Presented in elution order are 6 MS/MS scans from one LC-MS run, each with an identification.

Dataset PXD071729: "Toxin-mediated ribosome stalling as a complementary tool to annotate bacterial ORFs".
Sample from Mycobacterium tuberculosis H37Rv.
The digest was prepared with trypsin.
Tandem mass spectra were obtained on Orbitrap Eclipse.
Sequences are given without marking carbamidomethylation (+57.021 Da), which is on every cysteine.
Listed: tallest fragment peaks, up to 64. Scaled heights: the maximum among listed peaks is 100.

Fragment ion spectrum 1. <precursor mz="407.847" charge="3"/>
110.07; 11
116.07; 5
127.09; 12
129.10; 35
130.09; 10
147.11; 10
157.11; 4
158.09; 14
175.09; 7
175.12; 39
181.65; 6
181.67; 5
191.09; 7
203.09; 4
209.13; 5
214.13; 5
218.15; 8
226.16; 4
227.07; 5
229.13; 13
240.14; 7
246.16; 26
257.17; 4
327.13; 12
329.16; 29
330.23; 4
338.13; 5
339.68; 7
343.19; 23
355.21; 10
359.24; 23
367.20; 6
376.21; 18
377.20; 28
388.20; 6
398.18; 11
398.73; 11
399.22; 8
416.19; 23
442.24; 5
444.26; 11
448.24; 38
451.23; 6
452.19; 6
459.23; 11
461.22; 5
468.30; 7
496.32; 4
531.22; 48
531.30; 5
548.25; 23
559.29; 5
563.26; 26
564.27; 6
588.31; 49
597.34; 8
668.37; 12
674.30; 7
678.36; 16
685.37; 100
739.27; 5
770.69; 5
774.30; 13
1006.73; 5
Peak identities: {"175.12": "y1 +R", "246.16": "y2 +A", "377.20": "y3 +M", "448.24": "y4 +A", "563.26": "y5 +D", "214.13": "b2 +RG", "329.16": "b3 +D", "416.19": "b4 +S", "531.22": "b5 +D", "774.30": "b7 +QD", "157.11": "y1-H2O", "158.09": "y1-NH3", "229.13": "y2-NH3", "674.30": "y6-NH3", "398.18": "b4-H2O", "388.20": "a4"}
Possible peptides:
- RGDSDQDAMAR 0.99
Formula: C45H76N18O20S
Monoisotopic mass: 1220.5204 Da
Share of listed intensity explained: 37%
Protein's organism: Mycobacterium tuberculosis
Residues whose order the peaks leave open: R1-G2

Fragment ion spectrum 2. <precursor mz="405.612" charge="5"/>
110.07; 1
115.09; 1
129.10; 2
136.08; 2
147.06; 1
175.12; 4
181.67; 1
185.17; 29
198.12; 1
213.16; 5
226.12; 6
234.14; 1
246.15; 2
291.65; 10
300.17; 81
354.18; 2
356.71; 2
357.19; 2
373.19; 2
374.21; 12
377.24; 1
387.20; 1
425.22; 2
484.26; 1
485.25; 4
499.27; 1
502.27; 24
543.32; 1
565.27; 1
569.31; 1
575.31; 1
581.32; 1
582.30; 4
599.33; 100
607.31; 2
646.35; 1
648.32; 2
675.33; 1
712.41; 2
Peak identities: {"234.14": "y2 +SK", "675.33": "y7", "499.27": "y10^2 +PPK", "648.32": "b6", "373.19": "b7^2 +P", "129.10": "y1-H2O", "110.07": "H immonium"}
Possible peptides:
- ARHPGEPAGGPPPKPTAGDSK 0.90
Formula: C87H138N28O28
Monoisotopic mass: 2023.0235 Da
Share of listed intensity explained: 3%
Protein's organism: Mycobacterium tuberculosis
Residues whose order the peaks leave open: A1-E6, A8-P11, P12-K14, P15-D19, S20-K21
Another precursor seems to contribute: VLPQQAR (2+), giving y1 175.12, b2 213.16, y2 246.15, y3 374.21, y4 502.27, y5 599.33, y6 712.41

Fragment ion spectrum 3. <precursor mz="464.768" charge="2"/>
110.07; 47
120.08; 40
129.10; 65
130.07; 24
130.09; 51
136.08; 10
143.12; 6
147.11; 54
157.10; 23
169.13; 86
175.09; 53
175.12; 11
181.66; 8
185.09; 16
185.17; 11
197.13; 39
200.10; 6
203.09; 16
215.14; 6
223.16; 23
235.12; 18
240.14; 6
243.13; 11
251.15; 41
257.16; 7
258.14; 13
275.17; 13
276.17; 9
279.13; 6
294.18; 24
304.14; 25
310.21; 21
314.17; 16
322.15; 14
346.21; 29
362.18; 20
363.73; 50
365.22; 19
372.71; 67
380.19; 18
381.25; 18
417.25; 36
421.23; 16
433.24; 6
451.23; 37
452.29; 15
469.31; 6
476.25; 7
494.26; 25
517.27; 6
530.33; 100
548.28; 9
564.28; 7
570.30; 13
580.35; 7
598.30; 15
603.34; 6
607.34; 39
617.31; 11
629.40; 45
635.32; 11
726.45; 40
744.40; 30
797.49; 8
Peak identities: {"147.11": "y1 +K", "275.17": "y2 +Q", "346.21": "y3 +A", "417.25": "y4 +A", "530.33": "y5 +L", "629.40": "y6 +V", "726.45": "y7 +P", "363.73": "y7^2", "797.49": "y8 +A", "203.09": "b2 +MA", "129.10": "y1-H2O", "130.09": "y1-NH3", "257.16": "y2-H2O", "258.14": "y2-NH3", "175.09": "a2", "310.21": "PVL internal", "381.25": "APVL internal", "452.29": "PVLAA internal", "580.35": "PVLAAQ internal"}
Possible peptides:
- MAPVLAAQK 0.99
Formula: C41H73N11O11S
Monoisotopic mass: 927.5212 Da
Share of listed intensity explained: 42%
Protein's organism: Mycobacterium tuberculosis
Residues whose order the peaks leave open: none
Another precursor seems to contribute: SPHLEAFK (2+), giving b2 185.09, y2 294.18, b3 322.15, y3 365.22, y4 494.26, b5 564.28, y5 607.34, b6 635.32, y6 744.40

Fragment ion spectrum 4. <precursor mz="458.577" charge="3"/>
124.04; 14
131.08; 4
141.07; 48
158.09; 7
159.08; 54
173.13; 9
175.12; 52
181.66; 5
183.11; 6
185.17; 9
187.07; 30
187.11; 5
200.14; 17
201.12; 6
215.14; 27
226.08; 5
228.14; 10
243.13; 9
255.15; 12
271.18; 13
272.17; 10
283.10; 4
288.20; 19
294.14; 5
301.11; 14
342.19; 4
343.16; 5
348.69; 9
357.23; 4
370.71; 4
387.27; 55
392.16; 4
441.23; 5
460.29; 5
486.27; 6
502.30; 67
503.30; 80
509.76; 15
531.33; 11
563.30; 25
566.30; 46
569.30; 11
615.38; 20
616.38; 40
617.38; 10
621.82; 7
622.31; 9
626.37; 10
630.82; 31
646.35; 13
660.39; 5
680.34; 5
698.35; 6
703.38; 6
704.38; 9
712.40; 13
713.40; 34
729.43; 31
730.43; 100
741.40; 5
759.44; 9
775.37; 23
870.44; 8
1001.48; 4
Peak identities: {"175.12": "y1 +R", "272.17": "y2 +P", "563.30": "y4 +YQ", "775.37": "y6 +PD", "509.76": "y8^2 +SR", "566.30": "y9^2 +L", "630.82": "y10^2 +E", "243.13": "b2 +LE", "158.09": "y1-NH3", "255.15": "y2-NH3", "1001.48": "y8-NH3", "621.82": "y10-H2O^2", "622.31": "y10-NH3^2", "215.14": "a2", "357.23": "LSR internal", "486.27": "ELSR internal"}
Possible peptides:
- LELSRPDYQPR 0.99
Formula: C60H96N18O19
Monoisotopic mass: 1372.7099 Da
Share of listed intensity explained: 25%
Protein's organism: Mycobacterium tuberculosis
Residues whose order the peaks leave open: S4-R5, P6-D7, Y8-Q9
Another precursor seems to contribute: GENLDVIR (2+), giving b2 187.07, y2 288.20, b3 301.11, y3 387.27, y4 502.30, y5 615.38, y6 729.43

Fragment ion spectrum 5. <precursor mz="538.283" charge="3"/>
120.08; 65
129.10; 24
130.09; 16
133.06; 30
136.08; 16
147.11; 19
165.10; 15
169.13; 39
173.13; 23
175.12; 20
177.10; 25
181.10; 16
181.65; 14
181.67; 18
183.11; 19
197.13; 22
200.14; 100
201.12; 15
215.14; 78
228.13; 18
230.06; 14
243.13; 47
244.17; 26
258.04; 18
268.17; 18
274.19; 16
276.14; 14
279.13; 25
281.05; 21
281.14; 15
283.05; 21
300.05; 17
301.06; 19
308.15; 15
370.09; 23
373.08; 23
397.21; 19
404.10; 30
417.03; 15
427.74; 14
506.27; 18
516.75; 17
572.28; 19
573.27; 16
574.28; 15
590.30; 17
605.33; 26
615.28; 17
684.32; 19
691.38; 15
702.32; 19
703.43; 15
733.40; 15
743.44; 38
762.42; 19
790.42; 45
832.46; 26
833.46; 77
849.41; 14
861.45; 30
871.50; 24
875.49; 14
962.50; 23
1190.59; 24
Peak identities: {"147.11": "y1 +K", "506.27": "y4 +EMV", "605.33": "y5 +V", "733.40": "y6 +Q", "790.42": "y7 +G", "861.45": "y8 +A", "228.13": "b2 +NL", "129.10": "y1-H2O", "130.09": "y1-NH3", "200.14": "a2"}
Possible peptides:
- NLPVAEQAGQVEMVK 0.99
Formula: C69H117N19O23S
Monoisotopic mass: 1611.8290 Da
Share of listed intensity explained: 20%
Protein's organism: Mycobacterium tuberculosis
Residues whose order the peaks leave open: N1-L2, P3-Q7, E12-V14

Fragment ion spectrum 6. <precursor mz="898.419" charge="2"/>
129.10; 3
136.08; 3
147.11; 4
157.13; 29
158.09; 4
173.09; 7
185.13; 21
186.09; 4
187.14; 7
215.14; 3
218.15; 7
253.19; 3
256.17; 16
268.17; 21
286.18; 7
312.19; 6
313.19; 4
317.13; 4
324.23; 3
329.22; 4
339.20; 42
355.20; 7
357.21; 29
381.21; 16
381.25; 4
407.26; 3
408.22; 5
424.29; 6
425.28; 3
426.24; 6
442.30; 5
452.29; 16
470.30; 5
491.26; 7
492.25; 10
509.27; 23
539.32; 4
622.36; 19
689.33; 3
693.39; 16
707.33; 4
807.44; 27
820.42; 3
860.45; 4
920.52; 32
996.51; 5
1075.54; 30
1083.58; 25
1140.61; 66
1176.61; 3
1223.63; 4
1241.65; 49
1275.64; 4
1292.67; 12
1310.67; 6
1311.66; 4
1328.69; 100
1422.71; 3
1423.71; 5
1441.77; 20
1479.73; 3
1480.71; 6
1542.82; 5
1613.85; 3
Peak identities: {"1075.54": "y9", "1422.71": "y12 +PSY", "1479.73": "y13 +G", "186.09": "b2 +NA", "317.13": "b3 +M", "158.09": "a2", "136.08": "Y immonium", "1423.71": "y12+i"}
Possible peptides:
- NAMGPSYPELVADFER 0.90
Formula: C79H118N20O26S
Monoisotopic mass: 1794.8247 Da
Share of listed intensity explained: 7%
Protein's organism: Mycobacterium tuberculosis
Residues whose order the peaks leave open: N1-A2, P5-Y7, P8-R16